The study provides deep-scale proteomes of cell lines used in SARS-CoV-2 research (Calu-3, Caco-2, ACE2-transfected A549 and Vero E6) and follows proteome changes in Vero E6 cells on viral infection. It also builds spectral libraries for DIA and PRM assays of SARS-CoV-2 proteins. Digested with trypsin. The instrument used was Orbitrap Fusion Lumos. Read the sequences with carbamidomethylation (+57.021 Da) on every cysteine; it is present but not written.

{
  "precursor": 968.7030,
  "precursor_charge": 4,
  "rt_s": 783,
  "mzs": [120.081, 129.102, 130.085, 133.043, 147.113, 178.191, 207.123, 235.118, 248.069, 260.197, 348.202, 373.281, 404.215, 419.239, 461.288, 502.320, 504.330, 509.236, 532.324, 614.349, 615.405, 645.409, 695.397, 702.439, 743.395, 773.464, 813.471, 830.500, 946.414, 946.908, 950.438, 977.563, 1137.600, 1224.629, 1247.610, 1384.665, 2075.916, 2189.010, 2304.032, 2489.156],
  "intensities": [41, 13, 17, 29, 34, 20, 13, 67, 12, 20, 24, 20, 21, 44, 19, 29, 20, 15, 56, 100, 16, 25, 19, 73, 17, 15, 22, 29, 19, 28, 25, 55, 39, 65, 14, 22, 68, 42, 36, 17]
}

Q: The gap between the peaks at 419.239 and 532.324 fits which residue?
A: Gap of 113.085 observed, consistent with residue mass 113.084 for leucine or isoleucine (L/I).

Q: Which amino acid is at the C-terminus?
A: That is lysine (K).

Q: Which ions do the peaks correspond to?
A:
120.081: imm F
129.102: y1-H2O
130.085: y1-NH3
133.043: imm C(cam)
147.113: y1
207.123: PH-CO internal
235.118: PH internal
248.069: CS internal
260.197: y2
348.202: PHI internal
373.281: y3
419.239: b4
461.288: PHII internal
502.320: y4
504.330: a5
532.324: b5
615.405: y5
645.409: b6
702.439: b7
773.464: b8
813.471: y7-NH3
830.500: y7
977.563: y8
1137.600: y9
1224.629: y10
1247.610: b12
1384.665: y11
2075.916: b19
2189.010: b20

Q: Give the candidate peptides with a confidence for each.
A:
* IAPHIIGAEDDDFGTEHEQINGQCSCFQSIELLK, 0.99